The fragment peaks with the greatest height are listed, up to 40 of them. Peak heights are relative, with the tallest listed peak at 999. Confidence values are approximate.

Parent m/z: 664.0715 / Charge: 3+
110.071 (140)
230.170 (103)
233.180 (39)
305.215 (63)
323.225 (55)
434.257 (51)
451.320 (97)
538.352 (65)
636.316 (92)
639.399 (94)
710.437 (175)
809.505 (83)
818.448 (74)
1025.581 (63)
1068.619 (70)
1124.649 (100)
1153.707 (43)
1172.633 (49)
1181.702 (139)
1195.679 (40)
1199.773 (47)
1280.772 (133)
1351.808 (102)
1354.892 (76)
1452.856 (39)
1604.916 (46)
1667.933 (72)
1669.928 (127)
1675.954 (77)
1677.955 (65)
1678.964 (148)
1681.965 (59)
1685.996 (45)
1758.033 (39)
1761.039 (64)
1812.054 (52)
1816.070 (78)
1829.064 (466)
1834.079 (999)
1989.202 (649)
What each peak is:
451.320,y(1)
538.352,y(2)
639.399,y(3)
710.437,y(4)
809.505,y(5)
1354.892,y(7)
434.257,b(1)
636.316,b(3)
1068.619,b(4)
1181.702,b(5)
1280.772,b(6)
1351.808,b(7)
1452.856,b(8)
1153.707,a(5)
305.215,tag ion
Sequence: [+304.2071]-ESDK[+304.2071]LVATSK[+304.2071]
ID confidence: secure
Modifications: a TMTpro tag on the N-terminus, a TMTpro tag on K4 and a TMTpro tag on K10 | Precursor mass error: -0.1 ppm | Bond coverage: 8 of 9 | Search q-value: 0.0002 | Measured neutral mass: 1989.193 Da | Order not shown by the fragments: S2-D3

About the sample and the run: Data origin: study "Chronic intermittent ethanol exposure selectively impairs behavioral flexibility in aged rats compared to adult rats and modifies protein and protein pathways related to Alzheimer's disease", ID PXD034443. The material is from Rattus norvegicus. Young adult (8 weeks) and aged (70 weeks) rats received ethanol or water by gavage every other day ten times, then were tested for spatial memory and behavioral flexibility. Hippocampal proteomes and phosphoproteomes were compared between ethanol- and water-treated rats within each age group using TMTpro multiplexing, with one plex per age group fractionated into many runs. Sample details: material: hippocampus; time: young adult (8 weeks old at start); tmt mix: ethanol gavage and water gavage rats; fraction: 5. Peptides were produced with trypsin as the protease. The peptides were measured on Q Exactive HF.